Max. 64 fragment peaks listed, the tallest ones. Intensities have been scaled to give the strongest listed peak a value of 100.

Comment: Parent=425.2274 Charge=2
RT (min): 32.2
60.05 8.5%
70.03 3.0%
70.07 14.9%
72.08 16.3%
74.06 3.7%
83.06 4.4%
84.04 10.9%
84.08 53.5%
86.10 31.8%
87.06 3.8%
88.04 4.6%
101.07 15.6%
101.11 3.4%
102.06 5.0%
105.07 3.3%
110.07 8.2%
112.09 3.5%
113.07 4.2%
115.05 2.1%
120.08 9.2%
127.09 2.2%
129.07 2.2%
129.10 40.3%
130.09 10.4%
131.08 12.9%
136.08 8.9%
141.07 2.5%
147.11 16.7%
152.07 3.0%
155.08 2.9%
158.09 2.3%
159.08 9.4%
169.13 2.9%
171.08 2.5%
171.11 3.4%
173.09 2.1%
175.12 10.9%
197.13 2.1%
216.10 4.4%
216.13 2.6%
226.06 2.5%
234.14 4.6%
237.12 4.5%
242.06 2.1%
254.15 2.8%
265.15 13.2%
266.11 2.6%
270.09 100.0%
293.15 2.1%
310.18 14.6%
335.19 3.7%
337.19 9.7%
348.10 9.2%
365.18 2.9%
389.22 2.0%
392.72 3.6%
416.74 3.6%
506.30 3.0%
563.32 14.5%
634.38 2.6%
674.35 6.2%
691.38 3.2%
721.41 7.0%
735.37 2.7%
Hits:
1. ASQGPVYK	almost certain, 99%
Mass error: +1.2 ppm
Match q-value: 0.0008
Precursor neutral mass: 848.440 Da
Stretches of unproven order: A1-S2, P5-V6
Fragment matches: 84.08 -> immonium K-NH3, 129.10 -> y1-H2O, 147.11 -> y1, 72.08 -> immonium V, 101.07 -> immonium Q, 70.07 -> immonium P, 310.18 -> y2, 563.32 -> y5, 131.08 -> a2, 84.04 -> immonium Q-NH3, 130.09 -> y1-NH3, 159.08 -> b2, 136.08 -> immonium Y, 60.05 -> immonium S, 674.35 -> y6-NH3, 101.11 -> immonium K, 691.38 -> y6, 506.30 -> y4, 254.15 -> internal-GPV, 141.07 -> b2-H2O, 293.15 -> y2-NH3

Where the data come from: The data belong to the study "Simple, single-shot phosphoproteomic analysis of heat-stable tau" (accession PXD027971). Organisms in this study: Macaca mulatta and Rattus norvegicus. Heat-stable (boiled, high salt, beta-mercaptoethanol) brain lysate; DTT or TCEP reduction, iodoacetamide alkylation, trypsin digestion, C18 desalting; total or TiO2-enriched phosphopeptides; nanoAcquity C18 140 min gradient, Q Exactive Plus, top-20 DDA HCD. The sample: material: dorsolateral prefrontal cortex; time: 28.6 years of age; age group: aged; extract: heat-stable fraction, total lysate (unenriched). The proteins had been digested by trypsin.